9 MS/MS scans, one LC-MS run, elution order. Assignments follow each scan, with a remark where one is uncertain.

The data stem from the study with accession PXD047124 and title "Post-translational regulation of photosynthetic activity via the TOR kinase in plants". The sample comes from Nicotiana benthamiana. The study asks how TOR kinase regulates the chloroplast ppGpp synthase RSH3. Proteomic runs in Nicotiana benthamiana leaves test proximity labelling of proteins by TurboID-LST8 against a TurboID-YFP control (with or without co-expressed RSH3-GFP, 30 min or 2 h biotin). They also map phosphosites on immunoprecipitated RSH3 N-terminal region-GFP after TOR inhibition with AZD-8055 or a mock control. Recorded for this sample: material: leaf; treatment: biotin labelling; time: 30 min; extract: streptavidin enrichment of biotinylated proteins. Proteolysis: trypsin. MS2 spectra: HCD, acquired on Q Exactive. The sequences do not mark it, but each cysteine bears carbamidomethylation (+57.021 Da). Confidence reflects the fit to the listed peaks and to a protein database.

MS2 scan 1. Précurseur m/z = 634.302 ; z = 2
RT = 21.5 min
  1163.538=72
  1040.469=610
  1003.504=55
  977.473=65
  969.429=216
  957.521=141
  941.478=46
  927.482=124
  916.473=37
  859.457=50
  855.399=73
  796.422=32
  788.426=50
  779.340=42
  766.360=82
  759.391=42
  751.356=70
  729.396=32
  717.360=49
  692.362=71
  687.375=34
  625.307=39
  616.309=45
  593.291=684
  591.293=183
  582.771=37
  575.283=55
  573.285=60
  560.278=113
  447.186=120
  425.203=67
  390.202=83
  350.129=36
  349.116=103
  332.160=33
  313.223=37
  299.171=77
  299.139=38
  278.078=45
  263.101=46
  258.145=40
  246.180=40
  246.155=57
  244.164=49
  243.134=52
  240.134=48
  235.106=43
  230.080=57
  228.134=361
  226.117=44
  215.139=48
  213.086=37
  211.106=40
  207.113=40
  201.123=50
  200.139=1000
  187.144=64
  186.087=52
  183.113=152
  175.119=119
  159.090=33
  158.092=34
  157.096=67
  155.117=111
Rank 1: NIANM[+31.9898]VPAYDK (confidence 90%)
Modifications: dioxidation on M5
Formula: C54H86N14O19S
Cleavages seen: 5 of 10
Residues the ladder does not order: N1-I2, N4-M5, P7-A8, Y9-K11
Ions assigned: 158.092 is int AN-CO, 186.087 is int AN, 200.139 is a2, 207.113 is int AY-CO, 211.106 is b2-NH3, 228.134 is b2, 235.106 is int AY, 278.078 is int NM[+31.9898], 299.171 is b3, 332.160 is int PAY, 349.116 is int ANM[+31.9898], 425.203 is y3, 447.186 is int PAYD, 575.283 is y5-H2O, 593.291 is y5, 692.362 is y6, 969.429 is y8, 1040.469 is y9

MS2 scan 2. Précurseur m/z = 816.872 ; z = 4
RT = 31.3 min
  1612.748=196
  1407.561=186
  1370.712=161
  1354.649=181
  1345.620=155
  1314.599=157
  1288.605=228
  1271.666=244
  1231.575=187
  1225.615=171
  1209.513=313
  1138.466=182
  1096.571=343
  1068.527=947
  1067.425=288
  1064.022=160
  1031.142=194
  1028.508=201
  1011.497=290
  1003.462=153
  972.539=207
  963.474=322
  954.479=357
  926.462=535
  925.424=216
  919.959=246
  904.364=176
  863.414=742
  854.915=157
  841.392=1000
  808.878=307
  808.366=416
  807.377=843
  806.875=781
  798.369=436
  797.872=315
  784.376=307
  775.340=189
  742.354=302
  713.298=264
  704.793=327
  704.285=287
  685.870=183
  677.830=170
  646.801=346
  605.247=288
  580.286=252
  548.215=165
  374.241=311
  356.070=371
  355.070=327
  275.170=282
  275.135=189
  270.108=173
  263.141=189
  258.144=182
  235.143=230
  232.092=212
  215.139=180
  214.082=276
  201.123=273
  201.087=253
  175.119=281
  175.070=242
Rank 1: SSGAADDKN[+0.9840]GYAAESLIEEEEGINDHSVVQK picked at isotope +1 (confidence 90%)
Modifications: deamidation on N9
Formula: C135H211N37O57
Cleavages seen: 17 of 30
From protein: H(+)-exporting diphosphatase (NbPPA1.1, A0A238MN04)
Residues the ladder does not order: A4-G10, G22-I23, N24-V28, Q30-K31
Ions assigned: 175.070 is b2, 201.087 is int AE, 201.123 is int SL, 214.082 is b3-H2O, 232.092 is b3, 258.144 is y2-NH3, 275.170 is y2, 374.241 is y3, 605.247 is b13^2, 677.830 is y12^2, 704.285 is b15-H2O^2, 704.793 is b15-H2O^2+i, 713.298 is b15^2, 742.354 is y13^2, 797.872 is y14-H2O^2, 798.369 is y14-NH3^2, 806.875 is y14^2, 807.377 is y14^2+i, 854.915 is y15-NH3^2, 863.414 is y15^2, 904.364 is b10, 919.959 is y16^2, 926.462 is y8, 954.479 is y17-H2O^2, 963.474 is y17^2, 1067.425 is b11, 1096.571 is y10, 1138.466 is b12, 1209.513 is b13, 1225.615 is y11, 1354.649 is y12, 1407.561 is b15-H2O, 1612.748 is y14

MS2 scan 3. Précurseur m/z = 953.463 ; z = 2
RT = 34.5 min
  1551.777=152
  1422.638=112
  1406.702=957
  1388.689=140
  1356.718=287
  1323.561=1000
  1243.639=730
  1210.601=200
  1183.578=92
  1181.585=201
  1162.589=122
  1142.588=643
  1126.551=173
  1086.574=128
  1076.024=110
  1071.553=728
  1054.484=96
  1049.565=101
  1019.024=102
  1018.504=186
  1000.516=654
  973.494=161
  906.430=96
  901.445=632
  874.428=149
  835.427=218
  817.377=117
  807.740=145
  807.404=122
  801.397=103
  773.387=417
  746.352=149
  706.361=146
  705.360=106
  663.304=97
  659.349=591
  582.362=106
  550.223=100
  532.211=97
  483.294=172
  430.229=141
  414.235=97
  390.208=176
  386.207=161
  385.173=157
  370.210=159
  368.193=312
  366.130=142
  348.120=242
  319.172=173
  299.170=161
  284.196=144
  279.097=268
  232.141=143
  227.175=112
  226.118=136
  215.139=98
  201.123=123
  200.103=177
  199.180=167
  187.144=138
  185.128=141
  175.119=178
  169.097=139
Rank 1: AQVALVPGDAFGDDTCIR picked at isotope +1 (confidence 70%)
Ions assigned: 175.119 is y1, 200.103 is b2, 299.170 is b3, 370.210 is b4, 483.294 is b5, 582.362 is b6, 1323.561 is y12, 1422.638 is y13

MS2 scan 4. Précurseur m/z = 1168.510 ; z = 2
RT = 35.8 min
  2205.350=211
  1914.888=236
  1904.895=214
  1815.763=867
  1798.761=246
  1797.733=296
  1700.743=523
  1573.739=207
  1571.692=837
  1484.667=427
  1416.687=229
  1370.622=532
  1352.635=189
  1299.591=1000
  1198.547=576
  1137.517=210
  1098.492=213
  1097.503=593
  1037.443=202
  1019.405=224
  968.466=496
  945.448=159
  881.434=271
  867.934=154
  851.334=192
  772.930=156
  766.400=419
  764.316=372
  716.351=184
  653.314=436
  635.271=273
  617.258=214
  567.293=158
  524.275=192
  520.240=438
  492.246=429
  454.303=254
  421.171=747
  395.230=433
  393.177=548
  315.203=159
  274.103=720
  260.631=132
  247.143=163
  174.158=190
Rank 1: TGDFVDESNATTESDIEETFK picked at isotope +1 (confidence 99%)
Modifications: none
Formula: C98H147N23O43
Cleavages seen: 16 of 20
Residues the ladder does not order: T1-D3, T19-K21
Ions assigned: 247.143 is int FV, 274.103 is b3, 393.177 is a4, 395.230 is y3, 421.171 is b4, 492.246 is a5, 520.240 is b5, 524.275 is y4, 617.258 is b6-H2O, 635.271 is b6, 653.314 is y5, 764.316 is b7, 766.400 is y6, 851.334 is b8, 881.434 is y7, 968.466 is y8, 1019.405 is b10-NH3, 1097.503 is y9, 1198.547 is y10, 1299.591 is y11, 1352.635 is y12-H2O, 1370.622 is y12, 1484.667 is y13, 1571.692 is y14, 1700.743 is y15, 1797.733 is y16-H2O, 1798.761 is y16-NH3, 1815.763 is y16

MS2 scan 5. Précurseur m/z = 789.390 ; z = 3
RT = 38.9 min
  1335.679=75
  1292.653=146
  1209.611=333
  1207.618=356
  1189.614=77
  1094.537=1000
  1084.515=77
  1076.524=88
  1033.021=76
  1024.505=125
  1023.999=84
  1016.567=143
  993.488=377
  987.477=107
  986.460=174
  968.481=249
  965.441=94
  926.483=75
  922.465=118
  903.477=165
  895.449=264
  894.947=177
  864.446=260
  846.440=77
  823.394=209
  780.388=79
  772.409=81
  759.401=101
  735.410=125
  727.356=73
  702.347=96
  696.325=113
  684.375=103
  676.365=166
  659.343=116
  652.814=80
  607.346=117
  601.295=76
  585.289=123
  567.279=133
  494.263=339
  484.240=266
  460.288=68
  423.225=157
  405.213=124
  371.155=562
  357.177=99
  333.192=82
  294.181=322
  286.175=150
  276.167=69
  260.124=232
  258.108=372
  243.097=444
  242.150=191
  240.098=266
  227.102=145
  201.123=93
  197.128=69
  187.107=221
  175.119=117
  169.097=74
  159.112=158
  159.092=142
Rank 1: VSSTPFTPAVENFYM[+15.9949]TDAITR picked at isotope +3 (confidence 85%)
Modifications: oxidation on M15
Formula: C105H159N25O35S
Cleavages seen: 7 of 20
Residues the ladder does not order: V1-S2, S3-F13, T16-D17, A18-I19
Ions assigned: 159.112 is a2, 169.097 is b2-H2O, 175.119 is y1, 187.107 is b2, 276.167 is y2, 357.177 is b4-H2O, 460.288 is y4, 601.295 is b6-H2O, 659.343 is y6-NH3, 676.365 is y6, 702.347 is b7-H2O, 759.401 is y7-CH4SO, 823.394 is y7, 922.465 is y8-CH4SO, 986.460 is y8

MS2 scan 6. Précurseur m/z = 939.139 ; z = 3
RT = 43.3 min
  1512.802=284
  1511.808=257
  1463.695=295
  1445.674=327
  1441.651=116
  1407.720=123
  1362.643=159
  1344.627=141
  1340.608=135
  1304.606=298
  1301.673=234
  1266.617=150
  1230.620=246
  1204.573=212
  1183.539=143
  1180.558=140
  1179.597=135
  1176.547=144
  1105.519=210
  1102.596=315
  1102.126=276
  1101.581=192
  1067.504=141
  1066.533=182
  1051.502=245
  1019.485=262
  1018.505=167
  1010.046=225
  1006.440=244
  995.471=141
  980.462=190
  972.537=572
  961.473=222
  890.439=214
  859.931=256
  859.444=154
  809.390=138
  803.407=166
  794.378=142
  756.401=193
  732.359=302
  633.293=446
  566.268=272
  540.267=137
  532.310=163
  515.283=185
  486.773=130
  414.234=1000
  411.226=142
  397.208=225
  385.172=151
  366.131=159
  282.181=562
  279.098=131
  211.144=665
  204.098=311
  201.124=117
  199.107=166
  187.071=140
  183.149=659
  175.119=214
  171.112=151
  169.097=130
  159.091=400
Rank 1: FN[+0.9840]GNISDVSAVAQPLAEEPTEIASNIK (confidence 75%); alternatively FNGN[+0.9840]ISDVSAVAQPLAEEPTEIASNIK (confidence 5%)
Ions assigned (best match): 486.773 is y9^2, 515.283 is y5-NH3, 532.310 is y5, 756.401 is y14^2, 972.537 is y9, 1006.440 is b10, 1101.581 is y10, 1105.519 is b11, 1176.547 is b12, 1230.620 is y11, 1301.673 is y12, 1304.606 is b13, 1511.808 is y14, 1512.802 is y14+i

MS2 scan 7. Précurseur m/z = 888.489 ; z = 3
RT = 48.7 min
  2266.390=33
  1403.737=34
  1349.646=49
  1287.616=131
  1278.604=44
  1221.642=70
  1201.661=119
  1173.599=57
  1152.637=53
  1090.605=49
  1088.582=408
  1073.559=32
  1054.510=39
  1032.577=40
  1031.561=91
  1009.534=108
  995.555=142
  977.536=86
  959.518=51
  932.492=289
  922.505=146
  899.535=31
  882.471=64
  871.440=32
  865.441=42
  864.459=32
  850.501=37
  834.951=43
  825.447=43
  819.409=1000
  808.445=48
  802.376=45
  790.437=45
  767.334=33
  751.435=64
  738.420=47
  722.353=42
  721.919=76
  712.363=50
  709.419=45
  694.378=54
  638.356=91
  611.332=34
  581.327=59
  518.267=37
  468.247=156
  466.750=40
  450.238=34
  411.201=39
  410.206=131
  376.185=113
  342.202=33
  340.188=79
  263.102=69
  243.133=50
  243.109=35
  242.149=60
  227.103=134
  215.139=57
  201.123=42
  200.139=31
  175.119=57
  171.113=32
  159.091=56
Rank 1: ISTPNAQLGLPELQLGVLPGFGGTQR (confidence 75%)
Ions assigned: 171.113 is int LG, 175.119 is y1, 201.123 is b2, 215.139 is int EL-CO, 227.103 is int PE, 242.149 is int QL, 243.133 is int EL, 340.188 is int LPE, 410.206 is y8^2, 466.750 is y9^2, 468.247 is int PELQ, 518.267 is y5, 581.327 is int PELQL, 712.363 is b7, 721.919 is y14^2, 722.353 is y7, 802.376 is y8-NH3, 819.409 is y8, 825.447 is b8, 834.951 is y16^2, 864.459 is b9-H2O, 865.441 is b9-NH3, 882.471 is b9, 932.492 is y9, 977.536 is b10-H2O, 995.555 is b10, 1031.561 is y10, 1088.582 is y11, 1201.661 is y12, 1221.642 is b12

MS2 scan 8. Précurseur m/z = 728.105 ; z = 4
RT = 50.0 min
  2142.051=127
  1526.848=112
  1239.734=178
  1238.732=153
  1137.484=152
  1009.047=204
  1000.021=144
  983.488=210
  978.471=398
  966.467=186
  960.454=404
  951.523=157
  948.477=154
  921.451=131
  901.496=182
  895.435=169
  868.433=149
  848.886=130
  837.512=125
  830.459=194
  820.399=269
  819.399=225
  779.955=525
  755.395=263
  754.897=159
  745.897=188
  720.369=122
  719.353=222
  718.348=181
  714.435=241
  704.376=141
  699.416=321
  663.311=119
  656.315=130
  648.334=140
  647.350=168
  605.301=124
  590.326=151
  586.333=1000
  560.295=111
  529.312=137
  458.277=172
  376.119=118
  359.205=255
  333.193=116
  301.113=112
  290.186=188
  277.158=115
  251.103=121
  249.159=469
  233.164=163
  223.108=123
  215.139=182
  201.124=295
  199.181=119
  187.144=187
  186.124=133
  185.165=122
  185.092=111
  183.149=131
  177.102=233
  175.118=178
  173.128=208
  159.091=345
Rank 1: YIPSNTFSYYDQVLDTTAMLGAVPSR (confidence 85%)
Modifications: none
Formula: C131H197N31O42S
Cleavages seen: 9 of 25
Residues the ladder does not order: Y1-I2, P3-T17, P24-S25
Ions assigned: 175.118 is y1, 249.159 is a2, 277.158 is b2, 359.205 is y3, 458.277 is y4, 529.312 is y5, 586.333 is y6, 699.416 is y7, 830.459 is y8, 901.496 is y9

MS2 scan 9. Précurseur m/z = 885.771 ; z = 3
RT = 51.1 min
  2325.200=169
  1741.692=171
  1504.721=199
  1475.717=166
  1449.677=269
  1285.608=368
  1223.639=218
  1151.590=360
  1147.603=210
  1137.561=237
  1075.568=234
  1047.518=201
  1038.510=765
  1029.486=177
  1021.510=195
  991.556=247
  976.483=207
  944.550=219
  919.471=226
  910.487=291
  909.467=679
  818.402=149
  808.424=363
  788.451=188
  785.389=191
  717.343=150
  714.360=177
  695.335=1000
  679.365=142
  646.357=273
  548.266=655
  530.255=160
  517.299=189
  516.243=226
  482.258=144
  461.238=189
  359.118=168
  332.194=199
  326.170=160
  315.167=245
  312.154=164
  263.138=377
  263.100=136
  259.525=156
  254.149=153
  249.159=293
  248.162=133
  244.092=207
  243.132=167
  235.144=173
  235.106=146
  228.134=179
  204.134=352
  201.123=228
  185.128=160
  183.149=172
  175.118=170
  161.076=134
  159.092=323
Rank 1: VYVGNLAW[+15.9949]GVDQDALETLFSEQGK (confidence 70%)
Ions assigned: 159.092 is Imm-W, 185.128 is int LA, 204.134 is y2, 228.134 is int NL, 235.106 is int FS, 235.144 is a2, 243.132 is int LE, 244.092 is int DQ, 263.138 is b2, 315.167 is y3-NH3, 332.194 is y3, 359.118 is int DQD, 461.238 is y4, 516.243 is b5-NH3, 530.255 is y5-H2O, 548.266 is y5, 646.357 is b6, 695.335 is y6, 808.424 is y7, 909.467 is y8, 919.471 is b8, 976.483 is b9, 1038.510 is y9, 1075.568 is b10, 1151.590 is y10, 1504.721 is b14